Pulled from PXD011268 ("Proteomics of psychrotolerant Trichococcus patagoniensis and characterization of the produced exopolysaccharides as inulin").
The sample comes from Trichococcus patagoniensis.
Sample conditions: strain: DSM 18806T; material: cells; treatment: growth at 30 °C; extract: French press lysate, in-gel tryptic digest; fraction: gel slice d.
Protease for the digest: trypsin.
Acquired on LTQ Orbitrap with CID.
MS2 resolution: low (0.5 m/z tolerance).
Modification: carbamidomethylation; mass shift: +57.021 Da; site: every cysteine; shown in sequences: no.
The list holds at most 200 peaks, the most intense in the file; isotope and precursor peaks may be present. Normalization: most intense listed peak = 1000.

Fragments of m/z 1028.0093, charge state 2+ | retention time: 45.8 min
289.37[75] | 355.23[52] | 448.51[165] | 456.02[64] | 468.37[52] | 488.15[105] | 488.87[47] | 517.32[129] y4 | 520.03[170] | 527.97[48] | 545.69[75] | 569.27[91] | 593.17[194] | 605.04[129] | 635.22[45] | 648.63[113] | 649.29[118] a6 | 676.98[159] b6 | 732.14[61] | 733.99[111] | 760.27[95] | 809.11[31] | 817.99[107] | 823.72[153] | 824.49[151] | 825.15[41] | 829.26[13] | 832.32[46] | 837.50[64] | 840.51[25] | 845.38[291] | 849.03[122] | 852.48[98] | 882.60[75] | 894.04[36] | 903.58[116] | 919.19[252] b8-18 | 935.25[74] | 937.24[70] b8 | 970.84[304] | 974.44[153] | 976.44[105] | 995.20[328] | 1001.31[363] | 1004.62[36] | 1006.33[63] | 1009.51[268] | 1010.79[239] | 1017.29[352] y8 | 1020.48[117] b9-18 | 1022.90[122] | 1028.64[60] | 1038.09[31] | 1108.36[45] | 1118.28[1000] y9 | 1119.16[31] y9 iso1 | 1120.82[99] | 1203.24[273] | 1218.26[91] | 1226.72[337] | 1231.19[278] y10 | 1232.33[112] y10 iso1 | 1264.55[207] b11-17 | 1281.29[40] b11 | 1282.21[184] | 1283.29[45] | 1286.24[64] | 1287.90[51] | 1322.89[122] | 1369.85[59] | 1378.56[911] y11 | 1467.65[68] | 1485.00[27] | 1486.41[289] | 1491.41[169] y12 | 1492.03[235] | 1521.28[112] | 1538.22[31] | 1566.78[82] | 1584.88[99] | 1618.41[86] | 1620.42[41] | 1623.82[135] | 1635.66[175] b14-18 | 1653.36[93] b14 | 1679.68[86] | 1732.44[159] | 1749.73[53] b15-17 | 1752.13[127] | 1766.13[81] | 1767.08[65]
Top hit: TGLEYLFLTNEEQDINR (prob. 99%)
Modified residues: none; Elemental formula: C90H139N23O32; Calculated mass: 2053.9956 Da; Error: +4.1 ppm; Intensity explained: 34%; Bond coverage: 8 of 16; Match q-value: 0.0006; Source protein: BREX system P-loop protein BrxC (C8U37_11465, A0A2T5IHR1)